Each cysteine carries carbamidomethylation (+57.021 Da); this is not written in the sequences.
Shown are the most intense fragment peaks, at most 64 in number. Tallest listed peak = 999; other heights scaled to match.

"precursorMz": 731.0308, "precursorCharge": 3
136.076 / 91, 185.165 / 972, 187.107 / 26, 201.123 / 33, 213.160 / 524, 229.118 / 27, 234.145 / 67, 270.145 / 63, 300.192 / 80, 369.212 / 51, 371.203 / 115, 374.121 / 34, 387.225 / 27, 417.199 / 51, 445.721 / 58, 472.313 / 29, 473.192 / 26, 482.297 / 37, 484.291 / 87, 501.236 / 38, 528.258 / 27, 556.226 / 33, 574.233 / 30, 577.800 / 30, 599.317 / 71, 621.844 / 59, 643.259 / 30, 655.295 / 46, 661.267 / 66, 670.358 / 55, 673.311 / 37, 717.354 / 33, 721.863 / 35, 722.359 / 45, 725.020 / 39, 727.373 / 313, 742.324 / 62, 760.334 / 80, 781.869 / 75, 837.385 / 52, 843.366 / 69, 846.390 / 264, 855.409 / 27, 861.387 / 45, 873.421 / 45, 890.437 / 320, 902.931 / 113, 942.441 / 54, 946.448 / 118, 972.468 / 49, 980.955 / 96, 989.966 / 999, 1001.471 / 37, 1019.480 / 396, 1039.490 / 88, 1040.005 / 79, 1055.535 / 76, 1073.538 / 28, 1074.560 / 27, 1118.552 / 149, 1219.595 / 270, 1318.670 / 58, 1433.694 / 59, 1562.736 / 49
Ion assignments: y2 +SK = 234.145, y3 +H = 371.203, y4 +I = 484.291, y5 +D = 599.317, y6 +A = 670.358, y7 +G = 727.373, y8 +Y = 890.437, y8++ = 445.721, y9 +E = 1019.480, y10 +V = 1118.552, y11 +T = 1219.595, y12 +V = 1318.670, y13 +D = 1433.694, y13++ = 717.354, y14 +E = 1562.736, y14++ = 781.869, y15++ +E = 846.390, y16++ +I = 902.931, y17++ +S = 946.448, y18++ +S = 989.966, y19++ +V = 1039.490, b2 +LV = 213.160, b3 +S = 300.192, b4 +S = 387.225, b8 = 873.421, b10 +VT = 1073.538, y9-H2O = 1001.471, y9-H2O++ = 501.236, y15-H2O++ = 837.385, y18-H2O++ = 980.955, b4-H2O = 369.212, b5-H2O = 482.297, b8-H2O = 855.409, b10-H2O = 1055.535, a2 = 185.165, parent-H2O+++ = 725.020, internal VS = 187.107, internal SI = 201.123, internal VE = 229.118, internal EED = 374.121, internal SSIE = 417.199, internal EEDV = 473.192, imm. Y = 136.076
Interpretation: LVSSIEEDVTVEYGADIHSK (0.99)
Theoretical neutral mass: 2190.0692 Da | Mass error: +0.6 ppm | Explained intensity: 86% | Backbone bonds with an ion: 18 of 19 | Observed mass: 2190.071 Da | Stretches of unproven order: S19-K20

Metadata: The sample: run type: standard. Which fragmentation method? HCD. Source: synthetic peptides.